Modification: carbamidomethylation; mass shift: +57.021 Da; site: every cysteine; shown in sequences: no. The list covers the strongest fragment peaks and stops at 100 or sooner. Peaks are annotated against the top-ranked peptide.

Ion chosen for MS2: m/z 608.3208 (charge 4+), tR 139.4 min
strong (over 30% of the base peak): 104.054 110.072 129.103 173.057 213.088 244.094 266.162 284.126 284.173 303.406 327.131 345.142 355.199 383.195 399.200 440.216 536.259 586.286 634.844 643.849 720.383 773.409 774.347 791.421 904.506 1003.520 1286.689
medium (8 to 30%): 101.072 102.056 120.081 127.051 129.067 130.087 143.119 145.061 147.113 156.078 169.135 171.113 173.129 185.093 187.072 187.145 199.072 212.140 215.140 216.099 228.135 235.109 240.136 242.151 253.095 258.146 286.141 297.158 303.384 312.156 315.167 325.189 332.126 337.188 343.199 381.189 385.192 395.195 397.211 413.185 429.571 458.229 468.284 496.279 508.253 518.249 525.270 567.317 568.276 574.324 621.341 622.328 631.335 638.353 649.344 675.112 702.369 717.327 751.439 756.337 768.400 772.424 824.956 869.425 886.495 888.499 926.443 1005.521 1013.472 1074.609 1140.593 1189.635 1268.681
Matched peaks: immonium Q = 101.072, immonium M = 104.054, immonium H = 110.072, internal-GA = 129.067, y1-H2O = 129.103, y1-NH3 = 130.087, internal-GI-CO = 143.119, a2 = 145.061, y1 = 147.113, internal-GI = 171.113, b2 = 173.057, internal-PD-CO = 185.093, internal-DA = 187.072, internal-TL-CO = 187.145, internal-PD = 213.088, internal-TL = 215.140, a3 = 216.099, internal-GIG = 228.135, internal-IGS-H2O = 240.136, internal-LQ = 242.151, b3 = 244.094, internal-HN(deam) = 253.095, internal-IGS = 258.146, y2-H2O = 266.162, internal-PDA = 284.126, y2 = 284.173, internal-DAV = 286.141, internal-GIGS = 315.167, internal-TLQ-H2O = 325.189, b4-H2O = 327.131, internal-TLQ = 343.199, b4 = 345.142, internal-GSIP = 355.199, y3-H2O = 381.189, internal-PDAV = 383.195, internal-IPDA = 397.211, y3 = 399.200, y12^3 = 429.571, b5-H2O = 440.216, b5 = 458.229, y14^3 = 496.279, y4-H2O = 518.249, y4 = 536.259, internal-PDAVLA = 567.317, b6-H2O = 568.276, b6 = 586.286, y12-H2O^2 = 634.844, y12^2 = 643.849, y5 = 649.344, b7 = 717.327, y6 = 720.383, b8-H2O = 756.337, y15^2 = 772.424, b8 = 774.347, y7 = 791.421, b9-H2O = 869.425, y8 = 904.506, b10-H2O = 926.443, b11-H2O = 1013.472, y10 = 1074.609, y11 = 1189.635, y12-H2O = 1268.681, y12 = 1286.689
Peptide candidates:
#1 DGATLQMGIGSIPDAVLAALHN(deam)HK, probability 99%
Chemical formula: C105H172N30O34S; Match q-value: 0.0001; Source protein: GM14349p (anon-WO0153538.36, Q9VAC1); Position in protein: 248-271; Precursor neutral mass: 2429.254 Da; Residues whose order the peaks leave open: D1-G2, S11-I12, A15-V16

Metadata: Sample from Drosophila melanogaster. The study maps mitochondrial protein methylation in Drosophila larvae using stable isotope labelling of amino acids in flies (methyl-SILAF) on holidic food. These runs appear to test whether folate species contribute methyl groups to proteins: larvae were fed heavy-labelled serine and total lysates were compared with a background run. The protease used was trypsin. Dissociation method: HCD.